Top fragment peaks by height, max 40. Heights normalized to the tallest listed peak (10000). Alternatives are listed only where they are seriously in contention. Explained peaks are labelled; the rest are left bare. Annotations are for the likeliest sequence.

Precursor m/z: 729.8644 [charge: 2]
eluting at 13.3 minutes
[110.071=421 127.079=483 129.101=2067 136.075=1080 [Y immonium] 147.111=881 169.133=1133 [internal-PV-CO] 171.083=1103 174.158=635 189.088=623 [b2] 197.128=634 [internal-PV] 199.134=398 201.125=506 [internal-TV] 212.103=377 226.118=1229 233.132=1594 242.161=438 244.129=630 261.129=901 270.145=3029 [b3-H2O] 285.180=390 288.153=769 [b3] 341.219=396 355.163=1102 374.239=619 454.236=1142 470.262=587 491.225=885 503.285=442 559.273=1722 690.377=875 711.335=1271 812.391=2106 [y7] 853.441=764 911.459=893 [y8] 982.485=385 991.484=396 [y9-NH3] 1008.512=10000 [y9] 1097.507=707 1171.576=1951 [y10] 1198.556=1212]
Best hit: STVYPVTGQTYSR - confident
Molecular formula: C64H99N17O22 | Backbone bonds with an ion: 5 of 12 | Order not fixed by the main ion series: S1-T2, T7-R13

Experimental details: Proteolytic enzyme: trypsin.